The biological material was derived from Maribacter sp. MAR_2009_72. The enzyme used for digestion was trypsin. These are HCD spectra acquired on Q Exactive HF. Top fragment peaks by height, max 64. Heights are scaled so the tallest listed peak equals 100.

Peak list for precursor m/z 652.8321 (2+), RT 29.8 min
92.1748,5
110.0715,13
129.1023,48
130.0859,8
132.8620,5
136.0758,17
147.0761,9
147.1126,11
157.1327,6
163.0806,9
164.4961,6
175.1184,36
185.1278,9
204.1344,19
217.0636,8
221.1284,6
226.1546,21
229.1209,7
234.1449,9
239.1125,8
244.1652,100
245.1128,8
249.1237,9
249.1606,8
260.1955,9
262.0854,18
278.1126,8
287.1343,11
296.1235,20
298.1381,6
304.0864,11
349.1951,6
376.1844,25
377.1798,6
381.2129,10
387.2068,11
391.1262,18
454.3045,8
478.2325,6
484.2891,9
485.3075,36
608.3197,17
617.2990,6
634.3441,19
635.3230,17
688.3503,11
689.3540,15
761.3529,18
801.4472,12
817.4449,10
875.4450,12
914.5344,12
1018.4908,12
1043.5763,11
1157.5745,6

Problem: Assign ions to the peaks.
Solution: y1-H2O+ at 129.1023, y4+ at 485.3075, b2+ at 262.0854, b3+ at 391.1262, y8+ at 914.5344, y7+ at 801.4472, y1+ at 147.1126, y9+ at 1043.5763, y2+ at 260.1955, y1-NH3+ at 130.0859

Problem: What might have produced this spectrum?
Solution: M[Oxidation]NELNTTPQIK (confidence 0.99)

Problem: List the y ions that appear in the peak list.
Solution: y1, y2, y4, y7, y8 and y9.

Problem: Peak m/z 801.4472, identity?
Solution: The ion observed at m/z 801.4472 is y7+. It represents the last 7 residues (NTTPQIK), charge 1+.

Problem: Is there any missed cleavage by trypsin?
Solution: No site was missed.